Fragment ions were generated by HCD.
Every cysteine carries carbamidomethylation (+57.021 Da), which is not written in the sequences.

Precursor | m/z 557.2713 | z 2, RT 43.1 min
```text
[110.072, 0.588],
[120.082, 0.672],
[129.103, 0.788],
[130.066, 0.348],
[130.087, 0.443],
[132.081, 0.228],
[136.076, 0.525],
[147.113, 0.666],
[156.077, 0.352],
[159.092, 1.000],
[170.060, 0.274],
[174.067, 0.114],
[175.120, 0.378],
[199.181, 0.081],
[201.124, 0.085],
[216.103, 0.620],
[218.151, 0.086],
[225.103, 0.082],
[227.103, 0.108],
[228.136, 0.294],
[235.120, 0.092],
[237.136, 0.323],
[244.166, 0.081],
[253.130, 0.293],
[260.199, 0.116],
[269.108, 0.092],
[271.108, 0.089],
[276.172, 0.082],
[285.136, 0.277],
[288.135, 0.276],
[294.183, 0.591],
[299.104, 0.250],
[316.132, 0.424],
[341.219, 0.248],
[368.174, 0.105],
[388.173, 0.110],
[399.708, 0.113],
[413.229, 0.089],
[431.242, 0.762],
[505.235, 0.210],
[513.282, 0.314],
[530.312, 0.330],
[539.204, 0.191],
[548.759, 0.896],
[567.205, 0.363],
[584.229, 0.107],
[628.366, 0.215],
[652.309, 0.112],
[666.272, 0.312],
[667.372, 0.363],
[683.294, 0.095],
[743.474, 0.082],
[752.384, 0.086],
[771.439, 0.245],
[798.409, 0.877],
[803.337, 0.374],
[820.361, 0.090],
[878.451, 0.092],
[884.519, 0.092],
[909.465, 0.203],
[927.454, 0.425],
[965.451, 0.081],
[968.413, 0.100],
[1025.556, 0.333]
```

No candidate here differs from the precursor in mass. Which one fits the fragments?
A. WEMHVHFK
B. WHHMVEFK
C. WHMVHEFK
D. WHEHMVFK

WEMHVHFK, option A. Ion matches (b and y): 12 for A, 4 for B, 4 for C and 4 for D.

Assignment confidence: very strong, 99%
Matched peaks: imm(H) (110.072), imm(F) (120.082), y_1-H2O (129.103), y_1-NH3 (130.087), y_1 (147.113), imm(W) (159.092), int HV (237.136), int MH (269.108), y_2-H2O (276.172), int HF (285.136), a_2 (288.135), y_2 (294.183), b_2 (316.132), int MHV (368.174), y_6++ (399.708), y_3-H2O (413.229), y_3 (431.242), int MHVH (505.235), y_4-NH3 (513.282), y_4 (530.312), p-NH3++ (548.759), b_4 (584.229), y_5 (667.372), b_5 (683.294), y_6 (798.409), b_6 (820.361), y_7 (927.454)